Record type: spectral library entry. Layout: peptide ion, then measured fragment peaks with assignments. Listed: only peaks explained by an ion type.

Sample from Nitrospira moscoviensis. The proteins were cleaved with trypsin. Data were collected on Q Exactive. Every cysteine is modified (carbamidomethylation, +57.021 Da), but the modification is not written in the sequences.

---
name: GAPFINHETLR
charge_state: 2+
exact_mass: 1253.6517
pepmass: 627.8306
mz: [110.0713, 563.8000, 882.4620, 389.2455, 175.1194, 769.3880, 226.1172, 120.0807, 101.0708, 112.0868]
intensity: [100, 76, 48, 48, 39, 36, 34, 31, 26, 22]
ann: ["H immonium", "y9++", "y7", "y3", "y1", "y6", "b3", "F immonium", "a2", "R-NH3 immonium"]
Certainty: 99%

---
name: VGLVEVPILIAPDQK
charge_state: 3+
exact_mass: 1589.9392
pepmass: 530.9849
mz: [487.2492, 129.1017, 183.1481, 275.1701, 558.2864, 258.1421, 211.1435, 257.1594, 229.1171, 498.2872, 341.1451, 199.1795, 270.1808, 671.3693, 784.4548, 324.2266, 201.1223, 597.3618, 143.1169, 171.1115, 244.1275, 399.2222, 213.0857, 147.1116, 227.1741, 157.0961, 185.1278]
intensity: [100, 87, 47, 41, 40, 36, 35, 34, 34, 33, 31, 29, 26, 26, 25, 25, 24, 24, 20, 19, 19, 17, 17, 17, 16, 15, 14]
ann: ["y4", "a2", "internal PI-CO", "y2", "y5", "y2-NH3", "internal PI", "y2-H2O", "internal VE", "b5", "internal PDQ", "internal IL-CO", "b3", "y6", "y7", "internal PIL", "internal VE-CO", "b6", "internal GL-CO", "internal GL", "y4++", "internal GLVE", "internal PD", "y1", "internal IL", "b2", "internal IA"]
Certainty: 99%

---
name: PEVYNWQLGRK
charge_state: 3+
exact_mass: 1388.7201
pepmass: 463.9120
mz: [159.0909, 227.1013, 136.0752, 326.1696, 199.1067, 129.1016, 601.3729, 360.2330, 101.0710, 147.1121, 584.3465, 451.2509, 489.2285, 130.0860]
intensity: [100, 44, 35, 34, 26, 22, 22, 20, 14, 14, 13, 9, 8, 8]
ann: ["W immonium", "b2", "Y immonium", "b3", "a2", "y1-H2O", "y5", "y3", "Q immonium", "y1", "y5-NH3", "y7++", "b4", "y1-NH3"]
Certainty: 99%

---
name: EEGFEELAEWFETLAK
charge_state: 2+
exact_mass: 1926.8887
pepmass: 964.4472
mz: [241.0803, 259.0908, 1094.5480, 177.1012, 432.2794, 231.0961, 445.1716, 894.4682, 205.0965, 277.1168, 708.3875, 1023.5077, 316.1139, 561.3215, 218.1489, 574.2111, 298.1010, 463.1850, 334.1362, 1207.6218, 331.2326, 147.1122, 435.1852, 1465.7136, 1336.6677, 406.1601, 159.0906, 201.0856]
intensity: [100, 85, 82, 77, 63, 52, 50, 49, 44, 44, 42, 42, 40, 39, 35, 34, 34, 33, 33, 30, 29, 26, 25, 24, 21, 20, 18, 16]
ann: ["b2-H2O", "b2", "y9", "internal GF-CO", "y4", "a2", "b4-H2O", "y7", "internal GF", "internal FE", "y6", "y8", "b3", "y5", "y2", "b5-H2O", "b3-H2O", "b4", "internal EGF", "y10", "y3", "y1", "a4", "y12", "y11", "internal FEE", "W immonium", "internal AE"]
Certainty: 99%

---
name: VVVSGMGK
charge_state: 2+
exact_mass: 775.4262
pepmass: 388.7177
mz: [84.0809, 72.0811, 129.1016, 171.1481, 147.1118, 130.0855, 204.1332, 335.1725, 578.2929, 199.1431, 479.2256, 104.0526, 392.1935, 101.1071, 244.1282, 186.1234, 226.1170]
intensity: [100, 77, 57, 47, 20, 15, 15, 14, 14, 14, 12, 11, 6, 5, 4, 4, 3]
ann: ["K-NH3 immonium", "V immonium", "y1-H2O", "a2", "y1", "y1-NH3", "y2", "y3", "y6", "b2", "y5", "M immonium", "y4", "K immonium", "internal VSG", "y2-H2O", "internal VSG-H2O"]
Certainty: 99%